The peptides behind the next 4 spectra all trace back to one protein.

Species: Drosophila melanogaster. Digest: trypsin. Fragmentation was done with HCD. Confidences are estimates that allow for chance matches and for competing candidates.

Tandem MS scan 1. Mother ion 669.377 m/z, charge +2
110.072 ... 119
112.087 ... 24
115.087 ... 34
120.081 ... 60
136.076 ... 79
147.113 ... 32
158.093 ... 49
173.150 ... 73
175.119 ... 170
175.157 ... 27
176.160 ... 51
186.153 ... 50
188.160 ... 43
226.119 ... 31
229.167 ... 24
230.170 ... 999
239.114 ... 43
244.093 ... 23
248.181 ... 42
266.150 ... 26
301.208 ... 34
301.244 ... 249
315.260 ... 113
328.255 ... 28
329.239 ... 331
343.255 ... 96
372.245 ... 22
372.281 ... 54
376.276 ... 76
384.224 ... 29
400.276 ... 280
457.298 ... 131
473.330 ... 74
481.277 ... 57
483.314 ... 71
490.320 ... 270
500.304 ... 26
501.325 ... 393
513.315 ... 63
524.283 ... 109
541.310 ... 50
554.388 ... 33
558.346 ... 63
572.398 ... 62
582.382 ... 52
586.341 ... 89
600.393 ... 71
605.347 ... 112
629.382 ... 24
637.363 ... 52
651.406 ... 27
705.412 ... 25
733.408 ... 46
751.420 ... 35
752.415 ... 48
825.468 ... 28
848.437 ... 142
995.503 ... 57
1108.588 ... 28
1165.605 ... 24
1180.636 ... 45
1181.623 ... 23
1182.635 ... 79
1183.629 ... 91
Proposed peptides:
1. (+229.16)-INEFN(+0.98)GGK(+229.16) - confident
Peak annotations: 120.08 = imm F | 230.17 = cleaved tag | 315.26 = a1 | 343.26 = b1 | 376.28 = y1 | 457.30 = b2 | 490.32 = y3 | 558.35 = a3 | 586.34 = b3 | 605.35 = y4 | 705.41 = a4 | 733.41 = b4 | 752.42 = y5 | 848.44 = b5 | 995.50 = y7

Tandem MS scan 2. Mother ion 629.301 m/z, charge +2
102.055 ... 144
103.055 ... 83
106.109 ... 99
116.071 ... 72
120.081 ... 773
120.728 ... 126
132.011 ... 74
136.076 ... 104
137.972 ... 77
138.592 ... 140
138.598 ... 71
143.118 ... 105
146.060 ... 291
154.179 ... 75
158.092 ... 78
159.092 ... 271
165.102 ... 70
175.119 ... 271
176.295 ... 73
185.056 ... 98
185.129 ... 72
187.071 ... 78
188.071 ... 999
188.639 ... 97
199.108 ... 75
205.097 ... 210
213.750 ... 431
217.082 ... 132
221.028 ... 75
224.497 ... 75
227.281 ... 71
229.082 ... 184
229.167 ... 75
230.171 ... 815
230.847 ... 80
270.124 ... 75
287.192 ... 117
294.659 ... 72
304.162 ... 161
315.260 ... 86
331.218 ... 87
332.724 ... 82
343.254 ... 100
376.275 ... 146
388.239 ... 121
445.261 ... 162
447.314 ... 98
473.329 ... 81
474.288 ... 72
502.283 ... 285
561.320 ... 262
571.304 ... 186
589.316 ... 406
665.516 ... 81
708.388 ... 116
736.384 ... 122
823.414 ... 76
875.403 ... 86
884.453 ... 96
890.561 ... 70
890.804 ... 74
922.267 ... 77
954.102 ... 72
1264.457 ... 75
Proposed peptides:
1. (+229.16)-TGGGSFSTEW - confident
Peak annotations: 102.06 = imm E | 120.08 = imm F | 159.09 = imm W | 205.10 = y1 | 230.17 = cleaved tag | 331.22 = b1 | 388.24 = b2 | 445.26 = b3 | 474.29 = a4 | 502.28 = b4 | 561.32 = a5 | 571.30 = b5-H2O | 589.32 = b5 | 708.39 = a6 | 736.38 = b6 | 823.41 = b7

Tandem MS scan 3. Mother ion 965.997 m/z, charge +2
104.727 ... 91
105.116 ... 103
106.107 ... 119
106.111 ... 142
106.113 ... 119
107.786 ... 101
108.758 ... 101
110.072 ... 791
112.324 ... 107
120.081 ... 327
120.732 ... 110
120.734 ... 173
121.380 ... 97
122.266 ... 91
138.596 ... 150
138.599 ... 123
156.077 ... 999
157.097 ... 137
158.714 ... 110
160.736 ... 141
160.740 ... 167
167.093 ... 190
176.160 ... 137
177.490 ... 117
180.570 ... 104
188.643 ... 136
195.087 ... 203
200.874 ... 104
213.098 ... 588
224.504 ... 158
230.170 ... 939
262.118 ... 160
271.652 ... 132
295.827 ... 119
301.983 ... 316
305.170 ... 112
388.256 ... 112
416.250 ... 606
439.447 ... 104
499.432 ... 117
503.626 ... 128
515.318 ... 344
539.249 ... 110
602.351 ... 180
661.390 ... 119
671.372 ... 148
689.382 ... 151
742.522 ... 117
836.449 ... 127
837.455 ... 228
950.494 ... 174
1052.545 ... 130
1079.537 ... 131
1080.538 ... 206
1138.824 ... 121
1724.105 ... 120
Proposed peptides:
1. (+229.16)-WVSSFNEVGEQLLGH - confident
Peak annotations: 110.07 = imm H | 120.08 = imm F | 156.08 = y1 | 157.10 = VG internal | 195.09 = y2-H2O | 213.10 = y2 | 230.17 = cleaved tag | 262.12 = FN internal | 388.26 = a1 | 416.25 = b1 | 515.32 = b2 | 602.35 = b3 | 661.39 = a4 | 671.37 = b4-H2O | 689.38 = b4 | 836.45 = b5 | 950.49 = b6 | 1079.54 = b7

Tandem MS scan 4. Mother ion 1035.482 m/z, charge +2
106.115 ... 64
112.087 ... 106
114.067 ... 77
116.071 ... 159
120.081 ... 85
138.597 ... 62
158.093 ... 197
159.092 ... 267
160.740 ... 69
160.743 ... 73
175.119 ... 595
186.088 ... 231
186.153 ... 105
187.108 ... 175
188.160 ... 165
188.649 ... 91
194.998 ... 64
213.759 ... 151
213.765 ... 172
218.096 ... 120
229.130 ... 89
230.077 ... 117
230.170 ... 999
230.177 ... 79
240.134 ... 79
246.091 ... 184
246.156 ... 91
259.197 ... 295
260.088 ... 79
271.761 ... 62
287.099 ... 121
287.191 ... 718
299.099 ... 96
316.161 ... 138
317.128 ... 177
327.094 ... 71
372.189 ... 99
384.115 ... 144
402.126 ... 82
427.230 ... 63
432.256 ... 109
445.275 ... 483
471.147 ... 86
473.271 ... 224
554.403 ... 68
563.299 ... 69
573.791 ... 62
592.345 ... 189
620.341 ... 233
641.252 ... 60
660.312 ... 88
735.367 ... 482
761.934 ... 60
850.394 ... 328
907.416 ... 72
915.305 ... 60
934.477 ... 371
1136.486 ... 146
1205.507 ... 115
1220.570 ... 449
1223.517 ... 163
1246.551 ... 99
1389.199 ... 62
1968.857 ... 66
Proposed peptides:
1. (+229.16)-GWFDN(+0.98)GGGDSVANMVSAR - confident
Peak annotations: 112.09 = imm R-NH3 | 120.08 = imm F | 158.09 = y1-NH3 | 159.09 = imm W | 175.12 = y1 | 186.09 = AN internal | 187.11 = SV internal | 218.10 = NM-CO internal | 229.13 = y2-NH3 | 230.08 = N(+0.98)GG internal | 230.17 = cleaved tag | 246.09 = NM internal | 246.16 = y2 | 259.20 = a1 | 260.09 = GDS internal | 287.10 = N(+0.98)GGG internal | 287.19 = b1 | 316.16 = y3-NH3 | 317.13 = ANM internal | 372.19 = SVAN internal | 432.26 = y4 | 445.28 = a2 | 473.27 = b2 | 563.30 = y5 | 592.35 = a3 | 620.34 = b3 | 660.31 = y6-NH3 | 735.37 = b4 | 850.39 = b5 | 907.42 = b6 | 934.48 = y9 | 1136.49 = b9 | 1205.51 = b10-H2O | 1220.57 = y13 | 1223.52 = b10

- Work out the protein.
  Replication protein A 70 kDa DNA-binding subunit (RPA1, Q24492).

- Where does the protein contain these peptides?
  INEFNGGK (367-374), GWFDNGGGDSVANMVSAR (398-415), TGGGSFSTEW (416-425), WVSSFNEVGEQLLGH (511-525).

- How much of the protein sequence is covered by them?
  Sequence coverage is 8% (51 of 603 residues).